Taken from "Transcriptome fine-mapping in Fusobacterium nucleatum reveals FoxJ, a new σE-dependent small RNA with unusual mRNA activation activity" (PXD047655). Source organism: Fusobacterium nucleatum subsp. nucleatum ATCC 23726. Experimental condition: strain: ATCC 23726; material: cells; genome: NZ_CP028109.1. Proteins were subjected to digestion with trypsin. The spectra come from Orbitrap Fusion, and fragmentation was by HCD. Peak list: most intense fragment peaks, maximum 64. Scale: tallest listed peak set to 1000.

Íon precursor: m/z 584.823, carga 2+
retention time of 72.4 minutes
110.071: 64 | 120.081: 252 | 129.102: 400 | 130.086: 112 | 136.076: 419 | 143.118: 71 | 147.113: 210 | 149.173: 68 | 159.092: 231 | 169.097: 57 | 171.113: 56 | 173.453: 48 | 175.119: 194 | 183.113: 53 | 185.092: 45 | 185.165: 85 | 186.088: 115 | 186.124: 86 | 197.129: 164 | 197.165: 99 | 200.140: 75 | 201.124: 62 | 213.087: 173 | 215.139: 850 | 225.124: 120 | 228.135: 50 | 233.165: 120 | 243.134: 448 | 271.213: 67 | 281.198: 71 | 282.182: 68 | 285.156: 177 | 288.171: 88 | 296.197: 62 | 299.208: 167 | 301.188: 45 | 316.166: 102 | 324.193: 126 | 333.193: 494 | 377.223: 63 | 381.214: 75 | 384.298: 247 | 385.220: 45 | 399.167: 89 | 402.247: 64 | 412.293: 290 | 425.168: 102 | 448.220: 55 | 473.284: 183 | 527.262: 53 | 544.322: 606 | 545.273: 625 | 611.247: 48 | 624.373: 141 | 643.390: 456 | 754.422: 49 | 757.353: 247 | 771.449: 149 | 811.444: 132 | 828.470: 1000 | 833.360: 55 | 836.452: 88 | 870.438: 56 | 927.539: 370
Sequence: KGIIPDPDWK
P(correct): 0.99
Theoretical neutral mass: 1167.6288 Da
Explained intensity: 36%
Backbone bonds with an ion: 7 of 9
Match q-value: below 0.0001
Taxon: Fusobacterium nucleatum
Precursor neutral mass: 1167.631 Da
Annotated peaks: 129.10: y1-H2O, 130.09: y1-NH3, 147.11: y1, 159.09: imm W, 169.10: b2-NH3, 186.12: b2, 271.21: a3, 281.20: b3-H2O, 282.18: b3-NH3, 299.21: b3, 316.17: y2-NH3, 333.19: y2, 384.30: a4, 399.17: internal PDW, 412.29: b4, 425.17: internal PDPD, 448.22: y3, 527.26: y4-H2O, 545.27: y4, 611.25: internal PDPDW, 624.37: b6, 757.35: y6, 836.45: b8, 870.44: y7
Probable second peptide in the scan: ELVGQVAANIR/2 at m/z 585.34, with 175.12: y1, 243.13: b2, 402.25: y3, 473.28: y4, 544.32: y5, 643.39: y6, 771.45: y7, 828.47: y8, 927.54: y9